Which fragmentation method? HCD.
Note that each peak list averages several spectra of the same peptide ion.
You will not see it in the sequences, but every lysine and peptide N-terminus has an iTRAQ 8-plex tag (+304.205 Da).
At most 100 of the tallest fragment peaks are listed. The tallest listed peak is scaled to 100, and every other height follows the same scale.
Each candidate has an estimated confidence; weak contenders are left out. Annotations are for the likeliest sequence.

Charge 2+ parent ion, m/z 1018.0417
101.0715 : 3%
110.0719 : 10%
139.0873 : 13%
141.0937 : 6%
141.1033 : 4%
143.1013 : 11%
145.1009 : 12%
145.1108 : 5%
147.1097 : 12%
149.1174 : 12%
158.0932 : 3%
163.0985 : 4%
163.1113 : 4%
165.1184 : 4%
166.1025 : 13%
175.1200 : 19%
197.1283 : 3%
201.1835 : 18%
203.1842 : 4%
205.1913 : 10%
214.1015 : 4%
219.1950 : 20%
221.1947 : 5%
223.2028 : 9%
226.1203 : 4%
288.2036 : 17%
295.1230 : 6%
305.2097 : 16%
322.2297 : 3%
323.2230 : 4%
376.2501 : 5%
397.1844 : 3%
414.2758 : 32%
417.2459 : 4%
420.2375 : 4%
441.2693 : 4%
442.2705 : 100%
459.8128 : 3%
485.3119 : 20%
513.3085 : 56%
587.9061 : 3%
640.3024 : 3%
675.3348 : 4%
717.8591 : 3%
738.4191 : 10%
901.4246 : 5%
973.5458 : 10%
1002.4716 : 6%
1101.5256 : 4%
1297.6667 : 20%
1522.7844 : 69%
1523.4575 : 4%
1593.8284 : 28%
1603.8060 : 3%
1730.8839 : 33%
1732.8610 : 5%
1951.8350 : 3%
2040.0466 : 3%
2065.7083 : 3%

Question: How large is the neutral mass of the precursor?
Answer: Evaluating 2 × (m/z − 1.00728) gives 2034.069 Da.

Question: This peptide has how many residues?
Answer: Residues: 15.

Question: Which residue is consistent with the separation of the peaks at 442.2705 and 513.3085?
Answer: The two peaks differ by 71.0380; this matches alanine (A), residue mass 71.0371.

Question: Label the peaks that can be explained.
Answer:
y1 +R	175.1200
y2 +L	288.2036
y3 +E	417.2459
y5 +EE	675.3348
y7 +PE	901.4246
y8 +T	1002.4716
y9 +V	1101.5256
y11 +PV	1297.6667
y13 +PQ	1522.7844
y14 +A	1593.8284
b1 +H	442.2705
b2 +A	513.3085
b4 +PQ	738.4191
y1-NH3	158.0932
b13-NH3	1730.8839
a1	414.2758
a2	485.3119
int PV	197.1283
int PQ	226.1203
Imm-Q	101.0715
Imm-H	110.0719
intact tag	305.2097

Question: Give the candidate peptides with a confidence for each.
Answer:
1. HAPQPVVTPEEEELR, probability 0.99

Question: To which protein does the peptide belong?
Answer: Pyruvate dehydrogenase [ubiquinone] (poxB, P07003), residues 178 to 192.

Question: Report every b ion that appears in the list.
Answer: b1, b2 and b4.